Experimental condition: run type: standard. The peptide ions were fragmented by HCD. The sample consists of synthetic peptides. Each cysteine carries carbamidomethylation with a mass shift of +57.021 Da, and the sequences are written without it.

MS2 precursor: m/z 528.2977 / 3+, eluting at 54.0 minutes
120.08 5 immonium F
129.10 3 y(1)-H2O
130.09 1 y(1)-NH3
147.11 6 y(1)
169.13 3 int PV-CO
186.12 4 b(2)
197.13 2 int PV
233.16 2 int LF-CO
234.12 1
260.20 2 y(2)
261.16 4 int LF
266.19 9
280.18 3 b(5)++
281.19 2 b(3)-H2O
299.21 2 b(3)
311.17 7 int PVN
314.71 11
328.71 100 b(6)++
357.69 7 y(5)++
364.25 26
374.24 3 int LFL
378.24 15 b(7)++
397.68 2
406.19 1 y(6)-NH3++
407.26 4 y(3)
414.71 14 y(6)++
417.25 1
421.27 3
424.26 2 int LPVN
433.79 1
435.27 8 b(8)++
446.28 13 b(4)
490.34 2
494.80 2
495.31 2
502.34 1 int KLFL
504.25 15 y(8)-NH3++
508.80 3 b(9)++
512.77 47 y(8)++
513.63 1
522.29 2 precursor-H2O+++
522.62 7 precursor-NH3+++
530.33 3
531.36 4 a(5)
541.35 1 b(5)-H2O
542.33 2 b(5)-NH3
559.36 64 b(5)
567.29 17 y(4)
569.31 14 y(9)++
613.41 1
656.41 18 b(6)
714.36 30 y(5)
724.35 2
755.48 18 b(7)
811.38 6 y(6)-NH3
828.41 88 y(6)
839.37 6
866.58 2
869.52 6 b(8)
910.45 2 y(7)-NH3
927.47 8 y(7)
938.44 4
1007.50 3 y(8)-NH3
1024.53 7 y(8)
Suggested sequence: GKLFLPVNFCFLK, almost certain
Modifications: only the fixed ones | Theoretical neutral mass: 1581.8741 Da | Precursor error: -1.8 ppm | Observed mass: 1581.871 Da